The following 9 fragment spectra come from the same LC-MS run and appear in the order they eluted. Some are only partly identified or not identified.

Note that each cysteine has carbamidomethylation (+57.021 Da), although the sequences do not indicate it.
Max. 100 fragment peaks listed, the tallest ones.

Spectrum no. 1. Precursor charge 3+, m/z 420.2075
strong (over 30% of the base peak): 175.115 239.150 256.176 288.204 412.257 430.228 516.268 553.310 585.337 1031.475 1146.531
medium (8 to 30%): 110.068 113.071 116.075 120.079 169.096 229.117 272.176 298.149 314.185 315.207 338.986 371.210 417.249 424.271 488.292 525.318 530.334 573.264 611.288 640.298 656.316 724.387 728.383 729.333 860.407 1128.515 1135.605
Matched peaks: none made
Candidate peptides: none found
Observed mass: 1257.601 Da

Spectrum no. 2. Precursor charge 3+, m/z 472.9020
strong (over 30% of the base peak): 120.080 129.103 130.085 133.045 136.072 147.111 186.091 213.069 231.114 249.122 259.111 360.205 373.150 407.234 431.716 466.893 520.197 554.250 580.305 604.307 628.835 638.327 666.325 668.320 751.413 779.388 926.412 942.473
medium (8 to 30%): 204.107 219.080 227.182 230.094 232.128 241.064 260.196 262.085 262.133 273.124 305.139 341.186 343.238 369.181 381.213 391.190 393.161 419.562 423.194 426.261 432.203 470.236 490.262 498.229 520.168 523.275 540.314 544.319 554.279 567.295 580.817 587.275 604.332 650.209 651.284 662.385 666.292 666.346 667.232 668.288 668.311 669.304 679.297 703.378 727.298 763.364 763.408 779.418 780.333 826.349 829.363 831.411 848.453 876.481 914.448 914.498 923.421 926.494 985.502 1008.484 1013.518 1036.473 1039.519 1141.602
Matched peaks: y1-H2O at 129.10, y1-NH3 at 130.09, a1 at 133.05, y1 at 147.11, a2 at 230.09, y3 at 381.21, precursor-H2O(3+) at 466.89, y9-NH3(2+) at 523.28, y10(2+) at 580.31, y11(2+) at 628.84, y6 at 662.39, b8 at 923.42, a9 at 1008.48, b9 at 1036.47, y10-H2O at 1141.60
Candidate peptides: {"CPPDREPALYAK": "more likely than not, 80%"}
Observed mass: 1415.684 Da

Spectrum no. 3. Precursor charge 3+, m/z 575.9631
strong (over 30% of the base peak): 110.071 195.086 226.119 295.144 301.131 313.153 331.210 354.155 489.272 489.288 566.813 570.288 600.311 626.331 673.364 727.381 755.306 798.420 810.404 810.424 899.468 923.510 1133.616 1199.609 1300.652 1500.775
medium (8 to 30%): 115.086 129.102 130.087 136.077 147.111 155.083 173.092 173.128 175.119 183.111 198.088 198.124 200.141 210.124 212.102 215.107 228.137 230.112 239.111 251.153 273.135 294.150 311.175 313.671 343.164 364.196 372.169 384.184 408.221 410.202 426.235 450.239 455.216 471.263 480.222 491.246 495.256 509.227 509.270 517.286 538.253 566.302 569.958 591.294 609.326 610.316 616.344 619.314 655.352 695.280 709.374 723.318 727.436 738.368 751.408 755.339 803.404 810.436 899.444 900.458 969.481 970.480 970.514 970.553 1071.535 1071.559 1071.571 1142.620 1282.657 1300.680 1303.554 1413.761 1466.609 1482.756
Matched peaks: none made
Candidate peptides: no confident match
Observed mass: 1724.867 Da

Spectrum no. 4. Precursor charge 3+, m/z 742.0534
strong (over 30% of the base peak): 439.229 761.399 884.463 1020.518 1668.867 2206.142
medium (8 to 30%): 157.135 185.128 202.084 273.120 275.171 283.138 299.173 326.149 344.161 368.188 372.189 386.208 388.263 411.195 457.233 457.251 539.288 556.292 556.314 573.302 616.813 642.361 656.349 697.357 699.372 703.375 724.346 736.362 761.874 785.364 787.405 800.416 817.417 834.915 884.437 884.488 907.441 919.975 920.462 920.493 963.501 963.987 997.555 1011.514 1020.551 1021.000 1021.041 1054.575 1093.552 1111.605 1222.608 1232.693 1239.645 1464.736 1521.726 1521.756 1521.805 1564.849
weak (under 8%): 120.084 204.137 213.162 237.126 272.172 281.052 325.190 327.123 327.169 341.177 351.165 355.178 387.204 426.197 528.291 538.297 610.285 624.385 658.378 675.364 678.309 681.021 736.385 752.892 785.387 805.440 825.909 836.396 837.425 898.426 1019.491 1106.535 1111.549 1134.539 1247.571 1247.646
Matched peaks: none made
Candidate peptides: no peptide assigned
Observed mass: 2223.138 Da

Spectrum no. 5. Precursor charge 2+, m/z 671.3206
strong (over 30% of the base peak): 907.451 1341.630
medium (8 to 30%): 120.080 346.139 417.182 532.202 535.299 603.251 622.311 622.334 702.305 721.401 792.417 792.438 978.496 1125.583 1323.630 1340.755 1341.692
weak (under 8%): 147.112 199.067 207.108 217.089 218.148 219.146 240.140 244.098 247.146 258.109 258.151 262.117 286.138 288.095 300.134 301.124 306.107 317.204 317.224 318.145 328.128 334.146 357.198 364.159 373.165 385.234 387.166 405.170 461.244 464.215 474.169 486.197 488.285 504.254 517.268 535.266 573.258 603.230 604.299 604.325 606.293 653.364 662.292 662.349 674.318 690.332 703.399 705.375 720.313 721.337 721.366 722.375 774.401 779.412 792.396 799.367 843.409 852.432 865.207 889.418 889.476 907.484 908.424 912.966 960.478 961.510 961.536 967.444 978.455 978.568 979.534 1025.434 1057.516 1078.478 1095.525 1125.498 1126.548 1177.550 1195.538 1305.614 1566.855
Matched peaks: none made
Candidate peptides: unassigned
Observed mass: 1340.627 Da

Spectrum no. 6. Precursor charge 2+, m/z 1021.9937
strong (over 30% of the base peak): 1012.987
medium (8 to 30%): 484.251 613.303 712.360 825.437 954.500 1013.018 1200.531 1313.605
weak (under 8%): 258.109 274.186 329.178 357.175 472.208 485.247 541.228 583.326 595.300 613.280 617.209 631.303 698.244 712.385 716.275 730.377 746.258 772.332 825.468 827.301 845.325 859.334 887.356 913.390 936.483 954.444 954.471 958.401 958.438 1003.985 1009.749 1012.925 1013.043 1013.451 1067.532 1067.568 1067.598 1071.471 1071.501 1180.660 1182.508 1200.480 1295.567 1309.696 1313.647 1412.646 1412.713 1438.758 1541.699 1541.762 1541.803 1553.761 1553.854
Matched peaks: none made
Candidate peptides: none found
Observed mass: 2041.973 Da

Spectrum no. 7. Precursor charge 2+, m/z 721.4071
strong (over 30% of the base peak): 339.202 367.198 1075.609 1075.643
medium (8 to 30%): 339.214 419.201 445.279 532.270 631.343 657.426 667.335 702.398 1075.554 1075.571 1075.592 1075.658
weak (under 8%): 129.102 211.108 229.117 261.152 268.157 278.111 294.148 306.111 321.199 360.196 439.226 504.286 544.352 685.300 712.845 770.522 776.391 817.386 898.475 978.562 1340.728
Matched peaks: none made
Candidate peptides: no confident match
Observed mass: 1440.800 Da

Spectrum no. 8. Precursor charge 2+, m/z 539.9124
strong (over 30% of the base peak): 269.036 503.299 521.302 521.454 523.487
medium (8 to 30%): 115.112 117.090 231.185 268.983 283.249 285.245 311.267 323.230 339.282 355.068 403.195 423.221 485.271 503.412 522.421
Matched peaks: none made
Candidate peptides: no peptide assigned
Observed mass: 1077.810 Da

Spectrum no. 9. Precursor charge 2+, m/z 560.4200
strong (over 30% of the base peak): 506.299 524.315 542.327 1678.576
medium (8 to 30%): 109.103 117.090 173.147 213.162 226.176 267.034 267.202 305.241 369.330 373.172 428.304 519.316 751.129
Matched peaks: none made
Candidate peptides: unknown
Observed mass: 1118.825 Da

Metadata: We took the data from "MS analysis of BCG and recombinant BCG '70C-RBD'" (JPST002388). Conditions of this sample: organism: Mycobacterium bovis BCG; medium: Sauton medium; extract: SDS-PAGE gel band, in-gel trypsin digest. Proteolytic enzyme: trypsin. Data were collected on TripleTOF 5600.